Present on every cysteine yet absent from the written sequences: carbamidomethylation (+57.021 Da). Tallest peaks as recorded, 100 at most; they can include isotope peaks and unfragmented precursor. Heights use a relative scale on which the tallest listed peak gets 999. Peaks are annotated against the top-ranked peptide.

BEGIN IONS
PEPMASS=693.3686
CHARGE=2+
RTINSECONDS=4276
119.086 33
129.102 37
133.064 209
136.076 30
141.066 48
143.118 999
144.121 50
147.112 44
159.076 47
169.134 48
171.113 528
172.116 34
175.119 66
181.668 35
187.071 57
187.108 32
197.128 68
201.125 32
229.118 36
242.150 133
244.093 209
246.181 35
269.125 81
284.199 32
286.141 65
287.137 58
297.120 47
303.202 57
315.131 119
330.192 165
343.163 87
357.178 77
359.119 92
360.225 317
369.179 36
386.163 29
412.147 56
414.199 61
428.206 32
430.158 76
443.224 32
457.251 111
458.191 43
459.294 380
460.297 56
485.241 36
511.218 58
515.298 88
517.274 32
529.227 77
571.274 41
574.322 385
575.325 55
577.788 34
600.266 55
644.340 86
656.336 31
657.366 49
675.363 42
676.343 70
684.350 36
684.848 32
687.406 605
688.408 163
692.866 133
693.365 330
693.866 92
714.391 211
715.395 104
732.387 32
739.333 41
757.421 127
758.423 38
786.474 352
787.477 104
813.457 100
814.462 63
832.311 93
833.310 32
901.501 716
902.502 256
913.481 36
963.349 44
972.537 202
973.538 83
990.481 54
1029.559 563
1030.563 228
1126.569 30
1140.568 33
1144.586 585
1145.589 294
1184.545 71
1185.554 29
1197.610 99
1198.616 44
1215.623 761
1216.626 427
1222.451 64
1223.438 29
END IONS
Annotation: 129.102 y1-H2O; 143.118 a2; 144.121 a2 isotope; 147.112 y1; 159.076 internal-AD-CO; 171.113 b2; 172.116 b2 isotope; 187.071 internal-AD; 201.125 internal-ID-CO; 229.118 internal-ID; 242.150 b3; 244.093 internal-ADG; 246.181 y2; 286.141 internal-VAD; 303.202 y3; 315.131 internal-ADGA; 343.163 internal-VADG; 357.178 b4; 359.119 internal-DGAD; 360.225 y4; 414.199 b5; 459.294 y5; 460.297 y5 isotope; 485.241 b6; 574.322 y6; 575.325 y6 isotope; 600.266 b7; 687.406 y7; 688.408 y7 isotope; 693.365 parent^2; 693.866 parent^2 isotope; 786.474 y8; 787.477 y8 isotope; 901.501 y9; 902.502 y9 isotope; 972.537 y10; 973.538 y10 isotope; 1029.559 y11; 1030.563 y11 isotope; 1126.569 y12-H2O; 1144.586 y12; 1145.589 y12 isotope; 1197.610 y13-H2O; 1198.616 y13-H2O isotope; 1215.623 y13; 1216.626 y13 isotope
Interpretation: AVADGADVIDVGGVK - secure, 99%
Mods: none
Molecular formula: C59H100N16O22
Monoisotopic mass: 1384.7198 Da
Backbone bonds with an ion: 13 of 14
From protein: Inactive dihydropteroate synthase 2 (folP2, P9WNC9)
Protein positions: 74-88
Observed mass: 1384.723 Da
Order taken from the database: A1-V2

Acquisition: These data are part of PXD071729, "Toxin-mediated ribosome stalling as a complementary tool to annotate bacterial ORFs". Sampled organism(s): Mycobacterium tuberculosis H37Rv. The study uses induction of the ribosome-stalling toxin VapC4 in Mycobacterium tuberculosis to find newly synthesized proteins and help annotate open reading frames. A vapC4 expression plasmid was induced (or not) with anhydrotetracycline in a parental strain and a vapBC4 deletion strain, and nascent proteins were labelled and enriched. Peptides were produced with trypsin as the protease. MS/MS acquired on Orbitrap Eclipse.